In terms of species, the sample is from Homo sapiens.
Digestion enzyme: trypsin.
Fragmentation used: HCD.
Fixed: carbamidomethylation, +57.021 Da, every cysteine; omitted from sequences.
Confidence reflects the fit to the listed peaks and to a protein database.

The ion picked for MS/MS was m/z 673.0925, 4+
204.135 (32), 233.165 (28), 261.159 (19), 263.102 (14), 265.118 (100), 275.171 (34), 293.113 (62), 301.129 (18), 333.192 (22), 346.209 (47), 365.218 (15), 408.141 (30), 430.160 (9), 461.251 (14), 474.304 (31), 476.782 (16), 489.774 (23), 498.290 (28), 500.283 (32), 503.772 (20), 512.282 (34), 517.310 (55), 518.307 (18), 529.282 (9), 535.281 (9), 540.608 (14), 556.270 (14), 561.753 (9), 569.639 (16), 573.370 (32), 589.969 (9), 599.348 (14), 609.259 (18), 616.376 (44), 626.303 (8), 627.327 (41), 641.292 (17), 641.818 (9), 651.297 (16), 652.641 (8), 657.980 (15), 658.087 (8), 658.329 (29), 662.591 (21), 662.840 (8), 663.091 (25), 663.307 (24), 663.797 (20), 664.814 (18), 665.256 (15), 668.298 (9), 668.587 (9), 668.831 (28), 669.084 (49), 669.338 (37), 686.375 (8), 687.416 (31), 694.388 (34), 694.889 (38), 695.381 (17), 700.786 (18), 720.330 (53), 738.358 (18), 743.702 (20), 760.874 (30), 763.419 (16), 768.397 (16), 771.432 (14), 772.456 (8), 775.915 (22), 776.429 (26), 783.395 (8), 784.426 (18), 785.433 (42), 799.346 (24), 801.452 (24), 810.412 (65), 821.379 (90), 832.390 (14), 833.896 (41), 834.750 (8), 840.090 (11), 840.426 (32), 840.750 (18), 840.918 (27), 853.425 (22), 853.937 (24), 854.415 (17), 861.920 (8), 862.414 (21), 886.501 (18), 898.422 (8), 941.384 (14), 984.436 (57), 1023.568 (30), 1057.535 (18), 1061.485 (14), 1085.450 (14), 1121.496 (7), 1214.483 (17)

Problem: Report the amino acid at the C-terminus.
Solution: Lysine, i.e. K.

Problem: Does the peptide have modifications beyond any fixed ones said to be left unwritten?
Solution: Yes, this peptide has carbamylation on the N-terminus.

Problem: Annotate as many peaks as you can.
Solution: y2 +WK 333.192 | y3 +Q 461.251 | y5 +SD 663.307 | y6 +G 720.330 | y7 +T 821.379 | y8 +Y 984.436 | y9 +H 1121.496 | y14(2+) 833.896 | y14(3+) 556.270 | y21(3+) 840.090 | b6 772.456 | b7 +N 886.501 | b8 +H 1023.568 | b8(2+) 512.282 | b18(2+) 1057.535 | b19(3+) +D 743.702 | b3-17 365.218 | b8-17(2+) 503.772 | b12-18(2+) 694.388 | b13-18(2+) 775.915 | p-18(4+) 668.587 | p-17(4+) 668.831 | p-17(4+) iso1 669.084 | p-17(4+) iso2 669.338 | b12-18(2+) iso1 694.889 | y21(3+) iso1 840.426

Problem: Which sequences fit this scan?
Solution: {"[Carbamyl]-KPLRPHNHPLATYHYTGSDQWK": "99%"}